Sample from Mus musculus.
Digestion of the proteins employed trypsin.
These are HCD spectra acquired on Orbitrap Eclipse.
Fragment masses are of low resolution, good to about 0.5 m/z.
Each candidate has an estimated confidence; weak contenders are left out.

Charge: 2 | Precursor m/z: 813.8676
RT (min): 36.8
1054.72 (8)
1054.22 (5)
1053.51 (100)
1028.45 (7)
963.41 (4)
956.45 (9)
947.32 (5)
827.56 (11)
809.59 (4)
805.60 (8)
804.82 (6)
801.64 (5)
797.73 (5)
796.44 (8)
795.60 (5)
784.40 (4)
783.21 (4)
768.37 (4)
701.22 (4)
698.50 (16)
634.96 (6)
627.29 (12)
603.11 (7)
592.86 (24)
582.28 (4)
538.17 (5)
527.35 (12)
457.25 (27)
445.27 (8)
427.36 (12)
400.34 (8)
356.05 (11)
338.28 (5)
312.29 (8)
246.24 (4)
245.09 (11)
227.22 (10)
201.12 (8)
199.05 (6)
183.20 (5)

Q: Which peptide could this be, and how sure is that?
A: EAEDEPEEAGLGPGAR
Confidence: 0.99

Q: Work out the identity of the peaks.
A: 183.20 b2-H2O; 201.12 b2; 312.29 b3-H2O; 400.34 y4; 427.36 b4-H2O; 445.27 b4; 457.25 y5; 527.35 y11^2; 627.29 y7; 698.50 y8; 804.82 prec-H2O^2; 809.59 y9-H2O; 827.56 y9; 956.45 y10; 1053.51 y11